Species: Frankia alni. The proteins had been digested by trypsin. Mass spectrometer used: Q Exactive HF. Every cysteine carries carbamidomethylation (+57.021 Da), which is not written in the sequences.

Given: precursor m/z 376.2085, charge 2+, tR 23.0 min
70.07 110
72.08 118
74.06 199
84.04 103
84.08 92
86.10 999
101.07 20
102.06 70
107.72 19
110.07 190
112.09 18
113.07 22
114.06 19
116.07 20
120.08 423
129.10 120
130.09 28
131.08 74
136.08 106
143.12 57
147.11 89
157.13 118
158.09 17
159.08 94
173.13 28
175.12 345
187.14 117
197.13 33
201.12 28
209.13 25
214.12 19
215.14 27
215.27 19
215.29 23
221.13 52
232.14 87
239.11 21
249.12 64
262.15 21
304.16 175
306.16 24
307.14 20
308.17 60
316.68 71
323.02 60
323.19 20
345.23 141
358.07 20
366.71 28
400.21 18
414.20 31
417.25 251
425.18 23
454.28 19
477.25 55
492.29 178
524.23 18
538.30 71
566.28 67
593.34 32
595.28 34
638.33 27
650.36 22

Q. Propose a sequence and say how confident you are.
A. TGTFIGR
Confidence in the match: 99%

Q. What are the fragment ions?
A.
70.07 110 ?
72.08 118 ?
74.06 199 a1
84.04 103 ?
84.08 92 ?
86.10 999 imm L/I
101.07 20 ?
102.06 70 ?
107.72 19 ?
110.07 190 ?
112.09 18 imm R-NH3
113.07 22 ?
114.06 19 ?
116.07 20 ?
120.08 423 imm F
129.10 120 ?
130.09 28 ?
131.08 74 a2
136.08 106 ?
143.12 57 ?
147.11 89 ?
157.13 118 ?
158.09 17 y1-NH3
159.08 94 b2
173.13 28 ?
175.12 345 y1
187.14 117 ?
197.13 33 ?
201.12 28 ?
209.13 25 ?
214.12 19 ?
215.14 27 ?
215.27 19 ?
215.29 23 ?
221.13 52 int TF-CO
232.14 87 y2
239.11 21 ?
249.12 64 int TF
262.15 21 ?
304.16 175 ?
306.16 24 ?
307.14 20 ?
308.17 60 ?
316.68 71 y6-H2O²⁺
323.02 60 ?
323.19 20 ?
345.23 141 y3
358.07 20 ?
366.71 28 ?
400.21 18 ?
414.20 31 ?
417.25 251 ?
425.18 23 ?
454.28 19 ?
477.25 55 ?
492.29 178 y4
524.23 18 ?
538.30 71 ?
566.28 67 ?
593.34 32 y5
595.28 34 ?
638.33 27 ?
650.36 22 y6

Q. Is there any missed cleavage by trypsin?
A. Missed cleavages: none.

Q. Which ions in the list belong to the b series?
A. b2.